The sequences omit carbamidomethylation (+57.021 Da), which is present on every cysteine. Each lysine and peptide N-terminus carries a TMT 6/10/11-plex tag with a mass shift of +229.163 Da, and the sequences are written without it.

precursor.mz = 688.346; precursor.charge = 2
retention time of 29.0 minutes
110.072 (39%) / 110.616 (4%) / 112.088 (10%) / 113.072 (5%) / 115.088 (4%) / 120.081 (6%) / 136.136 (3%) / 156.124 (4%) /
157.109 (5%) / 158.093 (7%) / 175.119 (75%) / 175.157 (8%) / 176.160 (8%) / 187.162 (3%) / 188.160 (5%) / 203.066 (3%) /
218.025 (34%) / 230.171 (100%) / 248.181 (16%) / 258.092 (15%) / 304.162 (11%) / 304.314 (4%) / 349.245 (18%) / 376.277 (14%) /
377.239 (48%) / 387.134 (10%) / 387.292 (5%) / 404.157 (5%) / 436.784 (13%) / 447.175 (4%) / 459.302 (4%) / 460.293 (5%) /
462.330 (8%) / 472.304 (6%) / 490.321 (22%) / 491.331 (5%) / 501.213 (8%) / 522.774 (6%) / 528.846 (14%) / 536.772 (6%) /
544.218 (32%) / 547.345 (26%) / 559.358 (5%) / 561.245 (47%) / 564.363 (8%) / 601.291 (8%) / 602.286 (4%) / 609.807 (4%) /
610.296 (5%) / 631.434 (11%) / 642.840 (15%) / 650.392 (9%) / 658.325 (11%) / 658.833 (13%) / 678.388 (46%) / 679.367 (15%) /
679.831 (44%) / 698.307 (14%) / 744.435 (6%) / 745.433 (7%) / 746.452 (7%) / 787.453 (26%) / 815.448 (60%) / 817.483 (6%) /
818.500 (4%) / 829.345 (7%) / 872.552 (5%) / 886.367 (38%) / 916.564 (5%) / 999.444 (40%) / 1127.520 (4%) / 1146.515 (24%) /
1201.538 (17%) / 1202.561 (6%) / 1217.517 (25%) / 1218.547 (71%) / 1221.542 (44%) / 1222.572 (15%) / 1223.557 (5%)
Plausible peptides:
1) FLGMHPCER - 99%
Modifications: only the fixed ones
Elemental formula: C57[13C]4H95N16[15N]O15S2
Theoretical neutral mass: 1374.6740 Da
Share of listed intensity explained: 59%
Backbone bonds with an ion: 7 of 8
Source protein: Coatomer subunit gamma-1 (Copg1, Q4AEF8)
Location: 807-815
Organism: Rattus norvegicus
Precursor neutral mass: 1374.677 Da
Residues the ladder does not order: P6-C7
Interpreted peaks:
imm H 110.072
imm R-NH3 112.088
imm F 120.081
y1-H2O 157.109
y1-NH3 158.093
y1 175.119
intact tag 230.171
int PC 258.092
y2 304.162
a1 349.245
b1 377.239
int PCE 387.134
a2 462.330
b2 490.321
b7++ 536.772
y4-NH3 544.218
b3 547.345
y4 561.245
b8++ 601.291
a4 650.392
b4 678.388
p-NH3++ 679.831
y5 698.307
a5 787.453
b5 815.448
y6 829.345
y7 886.367
y8 999.444

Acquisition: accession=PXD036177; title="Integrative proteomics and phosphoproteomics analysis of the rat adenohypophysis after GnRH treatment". The sample material stems from Rattus norvegicus. Conditions of this sample: material: adenohypophysis; multiplexed conditions: negative control and GnRH (gonadorelin) treated. The peptides come from proteins digested with trypsin. MS2 spectra: HCD, acquired on Q Exactive HF.